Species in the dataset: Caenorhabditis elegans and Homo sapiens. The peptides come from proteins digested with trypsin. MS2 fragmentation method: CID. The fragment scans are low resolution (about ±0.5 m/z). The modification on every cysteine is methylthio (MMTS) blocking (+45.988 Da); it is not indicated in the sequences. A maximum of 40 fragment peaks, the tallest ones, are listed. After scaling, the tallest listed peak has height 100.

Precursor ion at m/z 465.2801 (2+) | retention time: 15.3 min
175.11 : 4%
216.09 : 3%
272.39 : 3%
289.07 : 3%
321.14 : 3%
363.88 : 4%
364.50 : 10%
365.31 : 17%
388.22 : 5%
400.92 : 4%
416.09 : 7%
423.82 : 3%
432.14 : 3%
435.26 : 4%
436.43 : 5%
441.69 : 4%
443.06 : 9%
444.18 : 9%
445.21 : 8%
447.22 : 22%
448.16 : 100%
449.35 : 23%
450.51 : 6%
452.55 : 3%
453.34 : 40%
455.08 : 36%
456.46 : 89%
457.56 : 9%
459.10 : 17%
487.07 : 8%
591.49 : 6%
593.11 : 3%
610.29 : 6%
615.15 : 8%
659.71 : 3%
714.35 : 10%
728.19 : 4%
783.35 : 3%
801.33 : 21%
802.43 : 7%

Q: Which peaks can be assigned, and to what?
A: 175.11 = y1, 216.09 = b2, 289.07 = y2, 388.22 = y3, 443.06 = b4, 456.46 = prec-H2O²⁺, 487.07 = y4, 615.15 = y5, 714.35 = y6, 783.35 = y7-H2O, 801.33 = y7, 802.43 = y7 iso1

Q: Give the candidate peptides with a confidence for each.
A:
  KSVQVVNR - 99%

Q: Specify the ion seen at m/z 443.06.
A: At m/z 443.06: b4, corresponding to the first 4 residues (KSVQ), charge 1+.